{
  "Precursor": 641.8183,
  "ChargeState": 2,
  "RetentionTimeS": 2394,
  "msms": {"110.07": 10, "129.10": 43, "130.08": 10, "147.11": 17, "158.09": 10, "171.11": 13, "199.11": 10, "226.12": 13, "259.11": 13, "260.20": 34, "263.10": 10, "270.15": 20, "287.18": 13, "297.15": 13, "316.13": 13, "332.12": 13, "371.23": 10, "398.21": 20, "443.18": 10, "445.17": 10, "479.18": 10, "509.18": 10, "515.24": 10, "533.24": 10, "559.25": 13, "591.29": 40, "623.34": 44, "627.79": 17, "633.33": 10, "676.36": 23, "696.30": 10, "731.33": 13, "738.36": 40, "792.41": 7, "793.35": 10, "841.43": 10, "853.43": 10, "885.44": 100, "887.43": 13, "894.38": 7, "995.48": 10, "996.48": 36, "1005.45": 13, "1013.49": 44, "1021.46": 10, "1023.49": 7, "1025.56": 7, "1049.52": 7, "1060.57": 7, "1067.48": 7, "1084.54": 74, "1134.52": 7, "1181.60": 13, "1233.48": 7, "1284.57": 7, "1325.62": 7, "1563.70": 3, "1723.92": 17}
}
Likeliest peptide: TPAQFDAYELK
ID confidence: 99%
Mods: none
Calculated monoisotopic mass: 1281.6241 Da
Intensity explained: 65%
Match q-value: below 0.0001
Precursor neutral mass: 1281.622 Da
Order not shown by the fragments: none
Assignments: {"y1-H2O": 129.10, "y1": 147.11, "a2": 171.11, "b2": 199.11, "y2": 260.20, "FD internal": 263.10, "b3": 270.15, "PAQ internal": 297.15, "y3-H2O": 371.23, "b4": 398.21, "DAYE internal": 479.18, "PAQFD internal": 559.25, "y10++": 591.29, "y5": 623.34, "b7": 731.33, "y6": 738.36, "y7": 885.44, "b8": 894.38, "y8-H2O": 995.48, "y8-NH3": 996.48, "b9-H2O": 1005.45, "y8": 1013.49, "y9": 1084.54, "y10": 1181.60}

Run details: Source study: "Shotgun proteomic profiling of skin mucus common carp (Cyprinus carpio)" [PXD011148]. Sample from Cyprinus carpio. Sample conditions: material: skin mucus; treatment: Ichthyophthirius multifiliis exposure by cohabitation; time: 1 day post-exposure; group: exposed 1 day. The digestion used trypsin. Instrument: TripleTOF 5600.